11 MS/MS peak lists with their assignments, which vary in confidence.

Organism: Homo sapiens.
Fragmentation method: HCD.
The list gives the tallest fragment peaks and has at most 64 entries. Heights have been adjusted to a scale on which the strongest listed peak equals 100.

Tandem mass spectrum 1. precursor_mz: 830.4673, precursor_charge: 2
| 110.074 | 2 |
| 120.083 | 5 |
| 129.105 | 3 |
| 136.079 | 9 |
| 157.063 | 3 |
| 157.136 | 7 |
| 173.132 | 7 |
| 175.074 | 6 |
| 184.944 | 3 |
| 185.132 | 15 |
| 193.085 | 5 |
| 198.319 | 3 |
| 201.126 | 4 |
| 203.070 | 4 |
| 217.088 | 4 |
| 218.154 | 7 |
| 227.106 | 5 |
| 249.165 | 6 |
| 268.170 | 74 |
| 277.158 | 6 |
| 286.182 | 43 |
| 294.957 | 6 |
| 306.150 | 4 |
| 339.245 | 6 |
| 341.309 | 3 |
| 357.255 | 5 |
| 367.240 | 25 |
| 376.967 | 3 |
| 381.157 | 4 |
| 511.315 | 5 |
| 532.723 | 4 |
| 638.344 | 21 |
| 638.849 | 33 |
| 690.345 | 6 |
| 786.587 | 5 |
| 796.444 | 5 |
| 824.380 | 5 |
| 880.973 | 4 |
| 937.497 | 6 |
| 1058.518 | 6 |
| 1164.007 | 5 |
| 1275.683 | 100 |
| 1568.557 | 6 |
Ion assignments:
a1 129.105
immonium H 110.074
Candidate: [+43.0058]-IEVLQPLIAEHQAR, weak

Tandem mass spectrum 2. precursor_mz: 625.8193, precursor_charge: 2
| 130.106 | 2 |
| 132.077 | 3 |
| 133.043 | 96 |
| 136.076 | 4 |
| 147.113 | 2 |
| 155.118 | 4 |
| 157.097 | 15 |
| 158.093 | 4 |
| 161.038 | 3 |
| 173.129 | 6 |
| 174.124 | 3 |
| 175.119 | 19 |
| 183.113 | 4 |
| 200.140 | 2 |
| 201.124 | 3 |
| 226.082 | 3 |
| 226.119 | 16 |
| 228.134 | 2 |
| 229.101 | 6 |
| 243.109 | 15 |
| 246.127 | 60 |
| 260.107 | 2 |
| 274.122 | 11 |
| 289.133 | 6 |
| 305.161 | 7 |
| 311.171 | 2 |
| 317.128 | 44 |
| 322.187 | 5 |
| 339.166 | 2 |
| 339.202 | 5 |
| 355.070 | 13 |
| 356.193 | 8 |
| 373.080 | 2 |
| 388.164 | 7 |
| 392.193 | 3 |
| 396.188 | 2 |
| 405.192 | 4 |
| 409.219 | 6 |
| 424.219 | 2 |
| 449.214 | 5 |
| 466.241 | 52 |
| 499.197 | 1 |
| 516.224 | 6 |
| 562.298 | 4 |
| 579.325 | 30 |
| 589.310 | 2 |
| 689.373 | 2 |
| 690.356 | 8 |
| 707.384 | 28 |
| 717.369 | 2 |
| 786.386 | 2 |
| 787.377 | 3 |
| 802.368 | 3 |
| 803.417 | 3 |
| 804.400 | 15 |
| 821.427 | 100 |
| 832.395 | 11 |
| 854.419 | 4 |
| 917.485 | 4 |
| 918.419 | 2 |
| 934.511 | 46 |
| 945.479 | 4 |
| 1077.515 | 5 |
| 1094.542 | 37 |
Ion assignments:
y1 175.119
y2 322.187
y3 409.219
y4 466.241
y5 579.325
y6 707.384
y7 821.427
y8 934.511
y9 1094.542
b1 157.097
b2 317.128
y1-NH3 158.093
y2-NH3 305.161
y3-NH3 392.193
y4-NH3 449.214
y5-NH3 562.298
y6-H2O 689.373
y6-NH3 690.356
y7-H2O 803.417
y7-NH3 804.400
y8-NH3 917.485
y9-NH3 1077.515
a2 289.133
int IN-CO 200.140
int IN 228.134
int NQ 243.109
int C[+57.0215]I-CO 246.127
int C[+57.0215]I 274.122
int INQ 356.193
int C[+57.0215]IN 388.164
int C[+57.0215]INQ 516.224
immonium C(cam) 133.043
Candidate: [+43.0058]-IC[+57.0215]INQIGSFR, very strong
Calculated mass: 1249.6237 Da; Precursor mass error: +0.2 ppm; Backbone bonds with an ion: 9 of 9; Taxon: Homo sapiens

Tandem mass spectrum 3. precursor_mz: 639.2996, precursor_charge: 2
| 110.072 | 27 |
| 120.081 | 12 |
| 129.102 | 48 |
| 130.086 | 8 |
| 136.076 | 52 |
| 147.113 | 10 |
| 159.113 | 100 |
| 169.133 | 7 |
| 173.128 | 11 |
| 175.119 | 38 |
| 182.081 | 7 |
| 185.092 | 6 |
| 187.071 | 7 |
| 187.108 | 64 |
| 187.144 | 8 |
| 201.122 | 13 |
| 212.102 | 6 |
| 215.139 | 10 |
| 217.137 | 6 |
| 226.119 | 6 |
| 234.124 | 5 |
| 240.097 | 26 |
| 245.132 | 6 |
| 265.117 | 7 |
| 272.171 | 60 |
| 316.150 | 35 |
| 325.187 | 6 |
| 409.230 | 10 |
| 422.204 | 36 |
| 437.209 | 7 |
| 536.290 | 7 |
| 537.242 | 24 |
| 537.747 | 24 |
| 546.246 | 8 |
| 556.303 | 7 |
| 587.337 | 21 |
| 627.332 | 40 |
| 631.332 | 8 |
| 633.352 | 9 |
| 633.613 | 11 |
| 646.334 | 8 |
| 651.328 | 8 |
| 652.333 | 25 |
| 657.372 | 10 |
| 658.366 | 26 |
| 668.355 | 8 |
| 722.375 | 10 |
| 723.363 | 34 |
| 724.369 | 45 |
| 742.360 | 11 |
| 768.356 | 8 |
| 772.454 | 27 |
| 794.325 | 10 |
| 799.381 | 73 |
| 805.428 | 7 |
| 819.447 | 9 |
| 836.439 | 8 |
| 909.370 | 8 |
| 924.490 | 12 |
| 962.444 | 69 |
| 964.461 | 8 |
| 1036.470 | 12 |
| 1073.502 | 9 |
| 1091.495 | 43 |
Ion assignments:
y1 175.119
y2 272.171
y3 409.230
y4 556.303
y5 627.332
y6 742.360
y7 799.381
y8 962.444
y9 1091.495
y9++ 546.246
b2 187.108
b3 316.150
y9-H2O++ 537.242
a2 159.113
int DA 187.071
immonium H 110.072
immonium F 120.081
immonium Y 136.076
y9-H2O++ isotope 537.747
Candidate: SVQ[+0.9840]YGDAFHPR, very strong
Calculated mass: 1276.5837 Da; Precursor mass error: +0.8 ppm; Backbone bonds with an ion: 9 of 10; Taxon: Homo sapiens

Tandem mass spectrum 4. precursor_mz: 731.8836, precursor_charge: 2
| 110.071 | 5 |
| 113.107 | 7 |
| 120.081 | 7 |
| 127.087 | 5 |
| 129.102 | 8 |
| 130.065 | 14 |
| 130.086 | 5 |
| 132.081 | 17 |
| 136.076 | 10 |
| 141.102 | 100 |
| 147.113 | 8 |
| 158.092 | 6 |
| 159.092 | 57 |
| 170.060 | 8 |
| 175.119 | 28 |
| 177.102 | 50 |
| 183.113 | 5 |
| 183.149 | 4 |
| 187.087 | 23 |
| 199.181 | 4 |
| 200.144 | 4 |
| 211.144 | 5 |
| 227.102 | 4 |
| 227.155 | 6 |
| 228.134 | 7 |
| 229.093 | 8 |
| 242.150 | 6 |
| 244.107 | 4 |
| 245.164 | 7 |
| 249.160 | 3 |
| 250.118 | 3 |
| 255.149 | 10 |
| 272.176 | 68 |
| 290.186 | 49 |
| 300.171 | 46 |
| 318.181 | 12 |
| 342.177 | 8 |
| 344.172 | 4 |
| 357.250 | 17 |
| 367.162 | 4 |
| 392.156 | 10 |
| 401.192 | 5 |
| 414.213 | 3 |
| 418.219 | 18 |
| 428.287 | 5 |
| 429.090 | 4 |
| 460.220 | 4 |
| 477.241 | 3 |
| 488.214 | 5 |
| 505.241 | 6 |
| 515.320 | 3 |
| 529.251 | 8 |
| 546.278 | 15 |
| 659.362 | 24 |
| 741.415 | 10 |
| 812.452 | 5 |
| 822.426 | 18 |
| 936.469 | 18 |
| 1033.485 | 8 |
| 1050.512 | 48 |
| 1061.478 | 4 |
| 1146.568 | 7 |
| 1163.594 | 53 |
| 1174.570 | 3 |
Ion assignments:
y1 175.119
y3 418.219
y4 546.278
y5 659.362
y6 822.426
y7 936.469
y8 1050.512
y9 1163.594
b2 300.171
y1-NH3 158.092
y2-NH3 344.172
y3-NH3 401.192
y4-NH3 529.251
y7-NH3++ 460.220
y8-NH3 1033.485
y9-NH3 1146.568
a2 272.176
int LN 228.134
int NN 229.093
int LQ 242.150
int GW 244.107
int LNN 342.177
int NNY 392.156
int WLN 414.213
int LNNY 505.241
immonium Y 136.076
immonium W 159.092
Candidate: IWLNNYLQGWR, very strong
Calculated mass: 1461.7517 Da; Precursor mass error: +0.6 ppm; Backbone bonds with an ion: 8 of 10; Taxon: Homo sapiens

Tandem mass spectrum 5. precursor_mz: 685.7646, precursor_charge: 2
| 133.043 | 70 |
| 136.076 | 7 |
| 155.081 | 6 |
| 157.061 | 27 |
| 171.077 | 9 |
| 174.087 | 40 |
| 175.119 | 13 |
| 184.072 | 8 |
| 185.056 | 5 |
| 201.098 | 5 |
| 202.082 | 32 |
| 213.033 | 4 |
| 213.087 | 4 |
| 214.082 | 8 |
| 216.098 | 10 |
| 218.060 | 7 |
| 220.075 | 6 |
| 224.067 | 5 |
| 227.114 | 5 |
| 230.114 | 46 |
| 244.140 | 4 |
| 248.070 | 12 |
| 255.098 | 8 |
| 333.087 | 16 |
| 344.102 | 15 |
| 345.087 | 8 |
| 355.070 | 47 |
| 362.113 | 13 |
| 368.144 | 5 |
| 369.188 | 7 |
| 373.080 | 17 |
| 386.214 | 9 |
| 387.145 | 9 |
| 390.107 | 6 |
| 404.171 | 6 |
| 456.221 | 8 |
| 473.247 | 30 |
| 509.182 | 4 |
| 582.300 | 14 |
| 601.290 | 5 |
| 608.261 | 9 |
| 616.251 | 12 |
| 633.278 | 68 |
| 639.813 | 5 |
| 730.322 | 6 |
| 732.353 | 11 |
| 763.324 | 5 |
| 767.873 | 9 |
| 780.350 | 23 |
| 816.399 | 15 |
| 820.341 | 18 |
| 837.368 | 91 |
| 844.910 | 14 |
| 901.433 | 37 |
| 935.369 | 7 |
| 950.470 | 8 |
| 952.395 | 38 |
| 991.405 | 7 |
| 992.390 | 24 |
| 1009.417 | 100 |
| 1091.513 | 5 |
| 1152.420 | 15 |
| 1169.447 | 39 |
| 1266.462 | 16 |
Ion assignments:
y2 230.114
y3 386.214
y4 473.247
y5 633.278
y6 780.350
y7 837.368
y8 952.395
y9 1009.417
y10 1169.447
b2 202.082
b3 362.113
y2-NH3 213.087
y3-NH3 369.188
y4-NH3 456.221
y5-NH3 616.251
y6-NH3 763.324
y7-NH3 820.341
y8-NH3 935.369
y9-H2O 991.405
y9-NH3 992.390
y10-NH3 1152.420
b2-H2O 184.072
b2-NH3 185.056
b3-H2O 344.102
b3-NH3 345.087
a2 174.087
int C[+57.0215]G 218.060
int SC[+57.0215]-CO 220.075
int SR 244.140
int SC[+57.0215] 248.070
int C[+57.0215]GD 333.087
int C[+57.0215]GDG 390.107
int C[+57.0215]SR 404.171
immonium C(cam) 133.043
Candidate: NSC[+57.0215]GDGFC[+57.0215]SRPN, very strong
Calculated mass: 1369.5139 Da; Precursor mass error: +0.5 ppm; Backbone bonds with an ion: 9 of 11; Taxon: Homo sapiens

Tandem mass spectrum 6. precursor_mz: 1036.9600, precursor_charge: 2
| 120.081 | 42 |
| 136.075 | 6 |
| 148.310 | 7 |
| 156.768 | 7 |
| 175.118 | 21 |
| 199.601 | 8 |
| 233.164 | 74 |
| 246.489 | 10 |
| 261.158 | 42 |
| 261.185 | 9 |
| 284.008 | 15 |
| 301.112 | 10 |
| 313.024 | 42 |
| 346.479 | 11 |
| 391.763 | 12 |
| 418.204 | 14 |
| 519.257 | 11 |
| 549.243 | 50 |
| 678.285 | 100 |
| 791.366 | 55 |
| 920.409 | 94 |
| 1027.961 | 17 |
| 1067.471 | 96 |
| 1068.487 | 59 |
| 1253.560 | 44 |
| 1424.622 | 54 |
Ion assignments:
y1 175.118
y3 418.204
y4 549.243
y5 678.285
y6 791.366
y7 920.409
y8 1067.471
y9 1253.560
y11 1424.622
b2 261.158
b5 519.257
a2 233.164
int GNE 301.112
immonium F 120.081
Candidate: FISGNEGNWFEIEMNER selected as M+1, strong
Calculated mass: 2070.9105 Da; Backbone bonds with an ion: 11 of 16; Taxon: Homo sapiens

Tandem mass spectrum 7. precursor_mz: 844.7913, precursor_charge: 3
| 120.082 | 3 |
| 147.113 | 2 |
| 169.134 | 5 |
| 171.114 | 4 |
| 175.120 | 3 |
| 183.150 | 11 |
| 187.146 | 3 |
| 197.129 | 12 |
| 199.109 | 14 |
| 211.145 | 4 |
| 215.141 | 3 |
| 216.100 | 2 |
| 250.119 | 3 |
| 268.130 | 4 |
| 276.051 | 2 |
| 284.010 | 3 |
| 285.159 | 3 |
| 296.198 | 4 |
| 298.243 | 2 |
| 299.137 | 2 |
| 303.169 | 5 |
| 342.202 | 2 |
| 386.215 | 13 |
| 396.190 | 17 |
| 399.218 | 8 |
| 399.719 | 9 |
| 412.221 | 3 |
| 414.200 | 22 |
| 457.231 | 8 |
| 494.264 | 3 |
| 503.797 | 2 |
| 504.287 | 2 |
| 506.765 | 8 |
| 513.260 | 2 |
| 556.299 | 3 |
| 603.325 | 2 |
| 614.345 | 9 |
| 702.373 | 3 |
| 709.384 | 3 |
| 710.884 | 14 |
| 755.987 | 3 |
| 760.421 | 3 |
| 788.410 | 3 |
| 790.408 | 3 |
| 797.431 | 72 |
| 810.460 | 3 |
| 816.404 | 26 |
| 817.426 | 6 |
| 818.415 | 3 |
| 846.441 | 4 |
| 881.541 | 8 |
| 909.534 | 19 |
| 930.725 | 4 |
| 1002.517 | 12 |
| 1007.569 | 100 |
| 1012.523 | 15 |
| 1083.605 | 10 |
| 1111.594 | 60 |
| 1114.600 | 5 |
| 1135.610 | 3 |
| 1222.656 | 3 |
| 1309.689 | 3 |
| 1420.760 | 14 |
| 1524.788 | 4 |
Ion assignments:
y1 175.120
y3 386.215
y7 797.431
y7++ 399.218
y9 1007.569
y9++ 504.287
y11 1222.656
y13 1420.760
y13++ 710.884
y14++ 760.421
y11-NH3++ 603.325
y13-NH3++ 702.373
int VPV 296.198
int PSN 299.137
int IPSN 412.221
int PTSQ 414.200
immonium F 120.082
Candidate: ANC[+57.0215]PKFVPVVPTSQPIPSNIPNR, strong
Calculated mass: 2531.3319 Da; Precursor mass error: +8.0 ppm; Backbone bonds with an ion: 7 of 22; Taxon: Homo sapiens

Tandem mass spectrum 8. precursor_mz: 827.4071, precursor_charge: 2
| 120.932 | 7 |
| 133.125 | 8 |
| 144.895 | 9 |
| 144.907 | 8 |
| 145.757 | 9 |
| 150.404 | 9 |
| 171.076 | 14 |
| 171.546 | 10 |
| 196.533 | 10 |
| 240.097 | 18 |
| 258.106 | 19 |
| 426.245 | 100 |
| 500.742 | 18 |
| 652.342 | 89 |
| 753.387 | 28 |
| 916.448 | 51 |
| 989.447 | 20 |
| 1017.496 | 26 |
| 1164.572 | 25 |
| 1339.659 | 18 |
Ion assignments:
y4 426.245
y6 652.342
y7 753.387
y8 916.448
y9 1017.496
y10 1164.572
y9-NH3++ 500.742
b2-H2O 171.076
b3-H2O 258.106
Candidate: STSLTFTYTPEPGPR, strong
Calculated mass: 1652.8046 Da; Precursor mass error: -3.0 ppm; Backbone bonds with an ion: 6 of 14; Taxon: Homo sapiens

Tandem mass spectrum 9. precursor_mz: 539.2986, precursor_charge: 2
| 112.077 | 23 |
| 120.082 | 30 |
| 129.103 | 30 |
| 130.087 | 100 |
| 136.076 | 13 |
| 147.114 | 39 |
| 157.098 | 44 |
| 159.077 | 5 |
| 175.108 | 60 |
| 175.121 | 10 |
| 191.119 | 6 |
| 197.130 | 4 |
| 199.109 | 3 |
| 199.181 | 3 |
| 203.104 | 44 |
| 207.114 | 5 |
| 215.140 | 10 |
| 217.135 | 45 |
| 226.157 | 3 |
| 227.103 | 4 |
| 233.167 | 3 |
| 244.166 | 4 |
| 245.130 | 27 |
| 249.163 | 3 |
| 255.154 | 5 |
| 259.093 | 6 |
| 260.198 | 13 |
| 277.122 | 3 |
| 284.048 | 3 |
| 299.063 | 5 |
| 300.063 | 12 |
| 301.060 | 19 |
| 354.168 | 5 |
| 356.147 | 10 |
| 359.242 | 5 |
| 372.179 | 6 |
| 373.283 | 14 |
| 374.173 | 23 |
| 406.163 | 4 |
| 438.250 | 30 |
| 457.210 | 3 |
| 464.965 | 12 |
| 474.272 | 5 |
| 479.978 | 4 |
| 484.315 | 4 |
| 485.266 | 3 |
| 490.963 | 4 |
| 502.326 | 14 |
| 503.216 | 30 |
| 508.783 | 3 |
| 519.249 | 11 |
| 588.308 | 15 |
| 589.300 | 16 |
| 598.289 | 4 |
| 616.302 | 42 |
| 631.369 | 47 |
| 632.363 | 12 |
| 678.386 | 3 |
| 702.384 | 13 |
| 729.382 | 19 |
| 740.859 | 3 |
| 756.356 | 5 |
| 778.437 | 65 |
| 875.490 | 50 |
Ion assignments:
y1 147.114
y2 260.198
y3 373.283
y4 502.326
y5 631.369
y6 778.437
y7 875.490
y7++ 438.250
b2 203.104
y1-H2O 129.103
y1-NH3 130.087
y4-H2O 484.315
a2 175.108
int TP 199.109
int PF-CO 217.135
int PF 245.130
int EE 259.093
int FE 277.122
int EEL-H2O 354.168
int EEL 372.179
int PFE 374.173
int FEE 406.163
int EELI 485.266
int PFEE 503.216
int FEEL 519.249
int PFEEL 616.302
int PFEELI 729.382
immonium F 120.082
Candidate: TTPFEELIK, very strong
Calculated mass: 1076.5754 Da; Precursor mass error: +6.7 ppm; Backbone bonds with an ion: 7 of 8; Taxon: Homo sapiens

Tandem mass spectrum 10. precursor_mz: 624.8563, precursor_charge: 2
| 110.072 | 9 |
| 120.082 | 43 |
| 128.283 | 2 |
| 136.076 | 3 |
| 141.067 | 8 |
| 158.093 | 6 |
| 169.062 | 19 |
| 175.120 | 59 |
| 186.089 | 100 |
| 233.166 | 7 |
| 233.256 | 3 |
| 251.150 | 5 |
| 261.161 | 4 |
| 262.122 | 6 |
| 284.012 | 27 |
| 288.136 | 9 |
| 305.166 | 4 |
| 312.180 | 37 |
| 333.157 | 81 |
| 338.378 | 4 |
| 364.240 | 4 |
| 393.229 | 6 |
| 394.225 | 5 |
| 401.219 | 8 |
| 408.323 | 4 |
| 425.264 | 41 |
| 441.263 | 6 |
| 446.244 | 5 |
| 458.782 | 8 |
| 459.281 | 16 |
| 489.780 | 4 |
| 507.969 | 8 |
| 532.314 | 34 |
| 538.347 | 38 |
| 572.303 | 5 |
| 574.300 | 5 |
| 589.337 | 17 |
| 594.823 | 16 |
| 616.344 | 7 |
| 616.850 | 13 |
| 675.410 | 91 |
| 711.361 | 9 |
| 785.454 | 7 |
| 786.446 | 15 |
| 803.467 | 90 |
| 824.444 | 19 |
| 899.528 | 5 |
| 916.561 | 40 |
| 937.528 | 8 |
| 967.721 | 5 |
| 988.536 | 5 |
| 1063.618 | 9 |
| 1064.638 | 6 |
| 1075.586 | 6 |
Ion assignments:
y1 175.120
y2 312.180
y3 425.264
y4 538.347
y5 675.410
y6 803.467
y7 916.561
y7++ 458.782
y8 1063.618
y8++ 532.314
y9++ 589.337
b2 186.089
b3 333.157
b4 446.244
b5 574.300
b6 711.361
b7 824.444
b8 937.528
y6-NH3 786.446
y7-NH3 899.528
b2-NH3 169.062
a2 158.093
a3 305.166
precursor-NH3++ 616.344
int FL-CO 233.166
int HL 251.150
int FL 261.161
int NF 262.122
immonium H 110.072
immonium F 120.082
Candidate: ANFLQHLLHR, very strong
Calculated mass: 1247.6887 Da; Precursor mass error: +7.5 ppm; Backbone bonds with an ion: 9 of 9; Taxon: Homo sapiens

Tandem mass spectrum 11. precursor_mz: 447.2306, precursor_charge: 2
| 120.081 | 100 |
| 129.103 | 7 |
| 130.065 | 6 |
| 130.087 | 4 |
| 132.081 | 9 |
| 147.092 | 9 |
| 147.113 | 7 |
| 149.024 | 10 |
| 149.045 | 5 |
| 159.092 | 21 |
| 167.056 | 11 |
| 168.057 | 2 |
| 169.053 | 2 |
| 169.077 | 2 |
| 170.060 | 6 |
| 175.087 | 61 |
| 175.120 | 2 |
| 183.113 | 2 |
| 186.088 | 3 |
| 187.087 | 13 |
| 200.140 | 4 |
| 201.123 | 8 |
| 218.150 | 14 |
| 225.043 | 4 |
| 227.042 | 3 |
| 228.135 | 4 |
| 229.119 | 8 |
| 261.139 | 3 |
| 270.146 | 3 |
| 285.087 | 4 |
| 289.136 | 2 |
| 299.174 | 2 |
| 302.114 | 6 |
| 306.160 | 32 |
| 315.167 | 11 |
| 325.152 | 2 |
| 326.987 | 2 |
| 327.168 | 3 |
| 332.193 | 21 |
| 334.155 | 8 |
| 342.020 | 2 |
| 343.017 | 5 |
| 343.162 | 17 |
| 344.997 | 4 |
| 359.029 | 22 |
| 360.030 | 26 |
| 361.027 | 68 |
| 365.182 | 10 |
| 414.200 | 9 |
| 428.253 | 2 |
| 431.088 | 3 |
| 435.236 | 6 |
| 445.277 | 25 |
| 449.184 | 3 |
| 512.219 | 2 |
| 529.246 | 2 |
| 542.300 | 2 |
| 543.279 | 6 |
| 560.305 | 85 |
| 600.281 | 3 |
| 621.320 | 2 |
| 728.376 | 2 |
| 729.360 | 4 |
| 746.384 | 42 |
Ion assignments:
y1 147.113
y2 218.150
y3 332.193
y4 445.277
y5 560.305
y6 746.384
b2 334.155
b3 449.184
y1-H2O 129.103
y1-NH3 130.087
y2-H2O 200.140
y2-NH3 201.123
y3-NH3 315.167
y4-NH3 428.253
y5-NH3 543.279
y6-H2O 728.376
y6-NH3 729.360
y6-NH3++ 365.182
a2 306.160
int NA 186.088
int LN 228.135
int DL 229.119
int LNA 299.174
int WD 302.114
int DLN 343.162
int DLNA 414.200
immonium F 120.081
immonium W 159.092
Candidate: FWDLNAK, very strong
Calculated mass: 892.4443 Da; Precursor mass error: +2.6 ppm; Backbone bonds with an ion: 6 of 6; Taxon: Homo sapiens